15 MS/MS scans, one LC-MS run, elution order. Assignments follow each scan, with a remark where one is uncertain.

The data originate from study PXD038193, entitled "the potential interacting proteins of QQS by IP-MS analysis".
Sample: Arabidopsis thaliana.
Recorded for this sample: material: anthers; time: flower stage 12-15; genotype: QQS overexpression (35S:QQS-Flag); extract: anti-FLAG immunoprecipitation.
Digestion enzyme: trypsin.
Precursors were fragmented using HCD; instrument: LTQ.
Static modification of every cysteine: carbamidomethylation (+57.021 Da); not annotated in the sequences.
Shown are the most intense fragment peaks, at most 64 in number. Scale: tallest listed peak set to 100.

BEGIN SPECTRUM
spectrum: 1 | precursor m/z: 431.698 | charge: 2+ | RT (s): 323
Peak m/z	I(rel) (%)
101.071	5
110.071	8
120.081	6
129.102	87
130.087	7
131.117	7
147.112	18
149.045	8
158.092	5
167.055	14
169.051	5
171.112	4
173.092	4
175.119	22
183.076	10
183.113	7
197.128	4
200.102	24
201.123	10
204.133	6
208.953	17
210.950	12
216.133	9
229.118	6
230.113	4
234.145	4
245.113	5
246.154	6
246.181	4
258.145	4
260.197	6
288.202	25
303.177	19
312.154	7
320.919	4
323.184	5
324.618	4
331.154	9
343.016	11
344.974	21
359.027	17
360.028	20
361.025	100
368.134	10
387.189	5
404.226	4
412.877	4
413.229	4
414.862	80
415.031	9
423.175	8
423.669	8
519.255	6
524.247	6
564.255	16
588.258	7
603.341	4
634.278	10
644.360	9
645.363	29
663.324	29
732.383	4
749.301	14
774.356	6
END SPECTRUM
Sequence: LDDTDQR (confidence 80%); else none of these (confidence 20%)
Peak assignments:
- 101.071: imm(Q)
- 158.092: y1-NH3
- 175.119: y1
- 201.123: a2
- 229.118: b2
- 303.177: y2
- 519.255: y4
- 634.278: y5
- 749.301: y6

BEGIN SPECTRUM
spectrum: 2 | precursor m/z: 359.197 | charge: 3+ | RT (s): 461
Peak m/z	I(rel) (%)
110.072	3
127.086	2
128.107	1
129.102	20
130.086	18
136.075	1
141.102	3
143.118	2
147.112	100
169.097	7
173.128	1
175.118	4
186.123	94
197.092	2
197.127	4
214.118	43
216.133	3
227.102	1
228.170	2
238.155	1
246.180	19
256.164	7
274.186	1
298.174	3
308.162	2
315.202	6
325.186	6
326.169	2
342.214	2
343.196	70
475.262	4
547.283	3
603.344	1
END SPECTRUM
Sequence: no reliable match

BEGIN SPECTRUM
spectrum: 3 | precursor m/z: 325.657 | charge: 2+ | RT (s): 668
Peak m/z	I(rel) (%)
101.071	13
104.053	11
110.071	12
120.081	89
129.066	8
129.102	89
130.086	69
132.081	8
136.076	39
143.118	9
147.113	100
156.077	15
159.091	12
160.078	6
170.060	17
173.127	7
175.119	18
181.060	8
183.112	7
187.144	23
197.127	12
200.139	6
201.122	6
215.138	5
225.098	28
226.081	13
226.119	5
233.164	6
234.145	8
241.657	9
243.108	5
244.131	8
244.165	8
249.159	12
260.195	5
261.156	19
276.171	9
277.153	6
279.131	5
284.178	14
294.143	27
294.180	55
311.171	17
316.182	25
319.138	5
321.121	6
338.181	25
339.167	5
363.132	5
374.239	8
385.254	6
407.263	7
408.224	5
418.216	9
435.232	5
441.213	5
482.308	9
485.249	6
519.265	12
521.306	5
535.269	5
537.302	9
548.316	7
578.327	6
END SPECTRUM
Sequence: unassigned

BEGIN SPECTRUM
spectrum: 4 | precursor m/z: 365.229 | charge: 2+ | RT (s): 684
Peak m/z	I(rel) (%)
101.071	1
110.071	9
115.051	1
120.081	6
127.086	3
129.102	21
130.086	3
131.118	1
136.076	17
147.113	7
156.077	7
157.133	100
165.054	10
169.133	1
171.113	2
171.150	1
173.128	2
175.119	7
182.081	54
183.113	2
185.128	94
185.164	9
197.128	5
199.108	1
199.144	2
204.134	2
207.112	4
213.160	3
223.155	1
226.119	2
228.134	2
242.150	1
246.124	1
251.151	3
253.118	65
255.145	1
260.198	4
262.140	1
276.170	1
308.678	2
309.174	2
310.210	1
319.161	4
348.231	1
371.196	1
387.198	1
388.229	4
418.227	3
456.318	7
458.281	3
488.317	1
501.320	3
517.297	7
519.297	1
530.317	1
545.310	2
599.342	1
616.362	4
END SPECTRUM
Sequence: none found

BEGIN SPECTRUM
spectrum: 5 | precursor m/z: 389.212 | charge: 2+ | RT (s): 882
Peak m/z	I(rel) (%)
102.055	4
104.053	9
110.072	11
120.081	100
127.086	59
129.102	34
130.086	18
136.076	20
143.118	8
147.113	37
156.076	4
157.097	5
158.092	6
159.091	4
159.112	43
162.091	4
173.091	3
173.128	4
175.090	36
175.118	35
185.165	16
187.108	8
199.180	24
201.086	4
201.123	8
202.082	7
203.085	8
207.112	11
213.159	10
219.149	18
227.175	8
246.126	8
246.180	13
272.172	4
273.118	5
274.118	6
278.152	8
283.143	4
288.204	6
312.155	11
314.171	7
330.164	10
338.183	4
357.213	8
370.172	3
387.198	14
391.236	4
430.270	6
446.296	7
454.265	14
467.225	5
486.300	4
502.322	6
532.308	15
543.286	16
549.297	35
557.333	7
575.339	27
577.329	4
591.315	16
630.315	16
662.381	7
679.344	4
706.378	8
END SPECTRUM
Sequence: AMESLVK (confidence 85%); else none of these (confidence 15%)
Calculated monoisotopic mass: 776.4102 Da
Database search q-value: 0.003
Residues the ladder does not order: S4-L5
Peak assignments:
- 102.055: imm(E)
- 104.053: imm(M)
- 129.102: y1-H2O
- 130.086: y1-NH3
- 147.113: y1
- 175.090: a2
- 203.085: b2
- 246.180: y2
- 446.296: y4
- 557.333: y5-H2O
- 575.339: y5
- 706.378: y6

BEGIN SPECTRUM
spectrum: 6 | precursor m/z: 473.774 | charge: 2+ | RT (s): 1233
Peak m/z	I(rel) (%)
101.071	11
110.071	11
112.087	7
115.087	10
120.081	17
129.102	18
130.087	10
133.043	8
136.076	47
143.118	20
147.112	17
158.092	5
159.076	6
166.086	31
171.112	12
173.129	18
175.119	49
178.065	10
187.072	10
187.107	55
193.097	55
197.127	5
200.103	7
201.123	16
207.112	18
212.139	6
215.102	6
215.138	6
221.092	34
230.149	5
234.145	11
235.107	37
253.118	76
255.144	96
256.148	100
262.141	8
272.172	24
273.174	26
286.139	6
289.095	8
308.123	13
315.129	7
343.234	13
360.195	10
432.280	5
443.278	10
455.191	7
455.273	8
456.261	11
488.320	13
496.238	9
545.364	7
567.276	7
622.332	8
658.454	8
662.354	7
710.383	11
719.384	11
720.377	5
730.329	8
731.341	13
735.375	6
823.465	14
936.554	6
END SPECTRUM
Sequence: CQLLATLK (confidence 65%); else none of these (confidence 35%)
Peak assignments:
- 101.071: imm(Q)
- 129.102: y1-H2O
- 130.087: y1-NH3
- 133.043: a1
- 147.112: y1
- 289.095: b2
- 343.234: y3-H2O
- 432.280: y4
- 545.364: y5
- 658.454: y6

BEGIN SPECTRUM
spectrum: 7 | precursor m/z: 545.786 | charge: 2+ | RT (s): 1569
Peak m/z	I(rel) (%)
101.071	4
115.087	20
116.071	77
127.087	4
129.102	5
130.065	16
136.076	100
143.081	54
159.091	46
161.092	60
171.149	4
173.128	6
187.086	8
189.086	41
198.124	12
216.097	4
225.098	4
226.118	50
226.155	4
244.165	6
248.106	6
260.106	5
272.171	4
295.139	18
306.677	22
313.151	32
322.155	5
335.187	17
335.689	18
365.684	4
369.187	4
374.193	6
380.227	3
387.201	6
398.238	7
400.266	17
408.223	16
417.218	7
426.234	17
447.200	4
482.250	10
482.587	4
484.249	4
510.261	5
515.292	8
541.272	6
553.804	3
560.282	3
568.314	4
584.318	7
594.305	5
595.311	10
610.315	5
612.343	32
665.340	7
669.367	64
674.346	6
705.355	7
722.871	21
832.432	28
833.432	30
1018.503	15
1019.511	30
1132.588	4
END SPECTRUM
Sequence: no confident match
Several fragments fit a peptide of similar m/z: STPQSIWYGPDRPK/3 at m/z 544.61, with b2 189.086, y2 244.165, y3 400.266, y4 515.292, y5 612.343, y6 669.367, y7 832.432

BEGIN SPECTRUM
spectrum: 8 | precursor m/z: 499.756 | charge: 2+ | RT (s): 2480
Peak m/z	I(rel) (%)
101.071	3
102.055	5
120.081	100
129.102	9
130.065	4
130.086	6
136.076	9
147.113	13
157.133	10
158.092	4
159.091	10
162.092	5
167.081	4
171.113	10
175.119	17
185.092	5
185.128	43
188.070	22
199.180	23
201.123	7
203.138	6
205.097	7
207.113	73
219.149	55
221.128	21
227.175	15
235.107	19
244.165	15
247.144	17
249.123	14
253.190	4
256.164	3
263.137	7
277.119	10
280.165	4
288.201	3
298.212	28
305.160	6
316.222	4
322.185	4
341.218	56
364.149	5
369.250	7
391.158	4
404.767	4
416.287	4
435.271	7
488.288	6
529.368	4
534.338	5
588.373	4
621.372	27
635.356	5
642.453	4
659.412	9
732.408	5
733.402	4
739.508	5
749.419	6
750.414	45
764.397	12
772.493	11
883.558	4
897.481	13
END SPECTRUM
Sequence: FSEAEIFR (confidence 50%); else none of these (confidence 50%)
Peak assignments:
- 102.055: imm(E)
- 120.081: imm(F)
- 158.092: y1-NH3
- 175.119: y1
- 207.113: a2
- 235.107: b2
- 305.160: y2-NH3
- 322.185: y2
- 364.149: b3
- 435.271: y3
- 635.356: y5
- 764.397: y6

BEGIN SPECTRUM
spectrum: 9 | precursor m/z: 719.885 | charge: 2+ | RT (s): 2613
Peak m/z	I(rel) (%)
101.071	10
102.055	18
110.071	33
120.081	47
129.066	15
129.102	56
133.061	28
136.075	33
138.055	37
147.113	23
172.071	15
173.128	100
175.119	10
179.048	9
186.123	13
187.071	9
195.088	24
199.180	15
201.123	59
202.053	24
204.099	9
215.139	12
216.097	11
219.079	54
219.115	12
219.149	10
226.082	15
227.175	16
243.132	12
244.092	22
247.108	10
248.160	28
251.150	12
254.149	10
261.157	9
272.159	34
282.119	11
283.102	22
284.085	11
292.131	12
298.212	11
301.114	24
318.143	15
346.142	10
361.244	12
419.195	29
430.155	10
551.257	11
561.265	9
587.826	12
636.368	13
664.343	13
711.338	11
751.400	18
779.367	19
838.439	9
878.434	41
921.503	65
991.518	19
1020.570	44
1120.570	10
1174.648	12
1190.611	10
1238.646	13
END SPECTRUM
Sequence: unidentified

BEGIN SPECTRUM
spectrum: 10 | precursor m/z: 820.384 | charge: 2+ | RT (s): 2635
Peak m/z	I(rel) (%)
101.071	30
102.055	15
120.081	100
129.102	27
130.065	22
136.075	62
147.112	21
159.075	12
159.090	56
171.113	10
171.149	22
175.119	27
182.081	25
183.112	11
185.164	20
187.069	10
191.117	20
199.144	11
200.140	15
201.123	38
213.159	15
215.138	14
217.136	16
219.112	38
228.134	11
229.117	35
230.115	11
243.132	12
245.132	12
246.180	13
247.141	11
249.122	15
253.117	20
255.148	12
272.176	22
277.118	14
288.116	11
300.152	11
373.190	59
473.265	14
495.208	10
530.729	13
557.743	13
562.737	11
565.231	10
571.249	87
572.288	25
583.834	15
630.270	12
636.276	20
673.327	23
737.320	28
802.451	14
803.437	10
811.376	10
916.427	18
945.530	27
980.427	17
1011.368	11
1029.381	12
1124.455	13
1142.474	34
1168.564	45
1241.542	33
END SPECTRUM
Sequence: unidentified

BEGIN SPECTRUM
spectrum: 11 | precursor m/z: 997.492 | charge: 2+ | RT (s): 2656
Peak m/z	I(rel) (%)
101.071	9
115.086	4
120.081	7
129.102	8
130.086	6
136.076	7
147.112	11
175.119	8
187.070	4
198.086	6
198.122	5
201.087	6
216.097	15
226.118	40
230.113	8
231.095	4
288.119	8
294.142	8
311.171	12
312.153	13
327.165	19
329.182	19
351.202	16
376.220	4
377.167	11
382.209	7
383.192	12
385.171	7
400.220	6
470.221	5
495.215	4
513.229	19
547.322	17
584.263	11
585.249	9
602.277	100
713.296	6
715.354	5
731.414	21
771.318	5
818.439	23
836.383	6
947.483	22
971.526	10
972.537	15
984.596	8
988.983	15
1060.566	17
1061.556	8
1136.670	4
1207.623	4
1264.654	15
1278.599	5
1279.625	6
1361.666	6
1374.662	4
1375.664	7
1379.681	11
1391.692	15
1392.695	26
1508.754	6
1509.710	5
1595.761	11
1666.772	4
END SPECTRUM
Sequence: INNGSFGCCPSSILALQR (confidence 70%); else KDYGSWVSNQLIPQTGEA selected as M+1 (confidence 10%); else none of these (confidence 20%)
The evidence is split between these peptides.
Peak assignments under the best match:
- 101.071: imm(Q)
- 120.081: imm(F)
- 175.119: y1
- 984.596: y9
- 988.983: parent-NH3(2+)
- 1361.666: y12
- 1508.754: y13
- 1595.761: y14

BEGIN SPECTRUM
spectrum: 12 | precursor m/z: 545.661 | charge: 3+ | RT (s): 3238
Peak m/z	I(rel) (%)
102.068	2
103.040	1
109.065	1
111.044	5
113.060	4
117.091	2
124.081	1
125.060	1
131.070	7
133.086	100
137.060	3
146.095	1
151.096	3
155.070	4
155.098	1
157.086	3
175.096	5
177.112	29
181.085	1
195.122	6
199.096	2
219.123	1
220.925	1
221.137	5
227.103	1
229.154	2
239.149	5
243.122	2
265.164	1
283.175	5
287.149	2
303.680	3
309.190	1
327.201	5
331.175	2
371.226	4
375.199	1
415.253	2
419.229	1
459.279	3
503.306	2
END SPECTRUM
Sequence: unknown

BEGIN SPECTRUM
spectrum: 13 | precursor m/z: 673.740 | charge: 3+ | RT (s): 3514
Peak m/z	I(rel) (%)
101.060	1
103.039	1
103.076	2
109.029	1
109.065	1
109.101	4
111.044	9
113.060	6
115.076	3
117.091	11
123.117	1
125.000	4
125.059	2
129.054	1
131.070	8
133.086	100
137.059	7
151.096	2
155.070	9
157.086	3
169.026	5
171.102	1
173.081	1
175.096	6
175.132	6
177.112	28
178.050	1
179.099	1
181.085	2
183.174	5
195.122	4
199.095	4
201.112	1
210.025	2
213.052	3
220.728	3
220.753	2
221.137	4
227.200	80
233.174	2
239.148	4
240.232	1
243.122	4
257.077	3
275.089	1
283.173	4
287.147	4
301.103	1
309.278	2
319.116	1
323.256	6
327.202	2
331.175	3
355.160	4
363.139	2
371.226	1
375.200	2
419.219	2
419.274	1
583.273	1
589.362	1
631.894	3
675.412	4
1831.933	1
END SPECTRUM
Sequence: unidentified

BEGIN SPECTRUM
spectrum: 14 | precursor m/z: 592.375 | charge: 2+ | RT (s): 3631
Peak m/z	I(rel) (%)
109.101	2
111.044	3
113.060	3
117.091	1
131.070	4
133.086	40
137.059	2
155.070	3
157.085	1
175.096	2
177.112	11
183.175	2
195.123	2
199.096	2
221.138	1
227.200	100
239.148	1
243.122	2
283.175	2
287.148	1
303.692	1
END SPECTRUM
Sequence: no peptide assigned

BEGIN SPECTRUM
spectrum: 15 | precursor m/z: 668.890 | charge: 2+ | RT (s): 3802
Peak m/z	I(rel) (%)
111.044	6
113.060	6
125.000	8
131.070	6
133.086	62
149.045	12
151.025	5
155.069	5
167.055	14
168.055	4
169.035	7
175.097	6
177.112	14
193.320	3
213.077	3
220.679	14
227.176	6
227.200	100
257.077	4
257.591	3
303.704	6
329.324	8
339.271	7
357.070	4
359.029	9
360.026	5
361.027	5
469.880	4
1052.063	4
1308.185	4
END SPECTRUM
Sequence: not identified